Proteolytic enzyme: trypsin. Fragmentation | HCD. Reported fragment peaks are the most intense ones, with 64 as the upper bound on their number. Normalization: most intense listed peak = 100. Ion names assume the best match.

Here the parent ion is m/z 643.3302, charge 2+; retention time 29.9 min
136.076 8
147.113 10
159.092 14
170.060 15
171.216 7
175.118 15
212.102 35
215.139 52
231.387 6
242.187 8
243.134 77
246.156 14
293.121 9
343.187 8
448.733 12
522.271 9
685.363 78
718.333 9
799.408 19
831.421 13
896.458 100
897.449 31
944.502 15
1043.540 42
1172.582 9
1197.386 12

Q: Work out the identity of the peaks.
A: 175.118: y1+, 246.156: y2+, 685.363: y6+, 343.187: y6++, 799.408: y7+, 896.458: y8+, 448.733: y8++, 1043.540: y9+, 522.271: y9++, 1172.582: y10+, 243.134: b2+, 215.139: a2+, 212.102: internal PN

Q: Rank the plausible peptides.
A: IEFPNPNVEAR
Match confidence: near certain, 99%

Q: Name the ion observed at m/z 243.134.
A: The peak at m/z 243.134 comes from b2+, that is, the first 2 residues (IE), charge 1+.